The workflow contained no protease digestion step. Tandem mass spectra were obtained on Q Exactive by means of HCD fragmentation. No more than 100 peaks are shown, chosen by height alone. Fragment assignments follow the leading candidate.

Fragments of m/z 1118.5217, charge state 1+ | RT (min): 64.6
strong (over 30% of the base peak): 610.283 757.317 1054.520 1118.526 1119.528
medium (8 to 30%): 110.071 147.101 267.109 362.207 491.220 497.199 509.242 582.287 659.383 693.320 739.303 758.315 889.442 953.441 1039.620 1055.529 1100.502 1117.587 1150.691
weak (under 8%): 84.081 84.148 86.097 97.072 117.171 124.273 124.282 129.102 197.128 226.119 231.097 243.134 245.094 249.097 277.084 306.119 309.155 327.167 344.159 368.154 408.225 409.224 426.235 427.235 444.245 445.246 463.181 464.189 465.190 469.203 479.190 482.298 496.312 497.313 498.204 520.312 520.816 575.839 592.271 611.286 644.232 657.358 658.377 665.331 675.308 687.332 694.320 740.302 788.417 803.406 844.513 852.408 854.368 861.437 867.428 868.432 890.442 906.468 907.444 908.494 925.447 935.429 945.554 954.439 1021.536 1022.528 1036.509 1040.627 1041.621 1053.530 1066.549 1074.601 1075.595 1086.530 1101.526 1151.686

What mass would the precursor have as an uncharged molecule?
1117.514 Da [(m/z − 1.00728) × 1].

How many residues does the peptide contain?
9 residues long.

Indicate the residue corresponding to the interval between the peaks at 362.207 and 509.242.
Gap 147.035: methionine (M) with oxidation, residue mass 147.035.

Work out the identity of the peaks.
b6 at 757.317 | parent-CH4SO at 1054.520 | b5 at 610.283 | b6-CH4SO at 693.320 | b4 at 497.199 | b8 at 953.441 | b2 at 267.109 | y4 at 509.242 | b6 isotope at 758.315 | parent-CH4SO isotope at 1055.529 | y3 at 362.207 | b8-CH4SO at 889.442 | a5 at 582.287 | immonium H at 110.071 | int(TEIM(ox)) at 491.220 | parent-H2O at 1100.502 | b6-H2O at 739.303 | immonium L/I at 86.097 | b6-CH4SO isotope at 694.320 | b4-H2O at 479.190 | b3 at 368.154 | b8-CH4SO isotope at 890.442 | b5 isotope at 611.286 | a8 at 925.447 | b5-H2O at 592.271 | b8 isotope at 954.439 | y4-CH4SO at 445.246 | int(PV) at 197.128 | b8-H2O at 935.429 | int(M(ox)P) at 245.094 | a4 at 469.203 | int(EI) at 243.134 | b6-H2O isotope at 740.302 | int(ET) at 231.097 | y7-CH4SO at 788.417 | b7 at 854.368 | b4 isotope at 498.204

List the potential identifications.
1. HETEIM(ox)PVF [0.99]

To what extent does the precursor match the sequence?
By calculation the m/z is 1118.5187, which means an error of +2.7 ppm.

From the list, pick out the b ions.
b2, b3, b4, b5, b6, b7 and b8.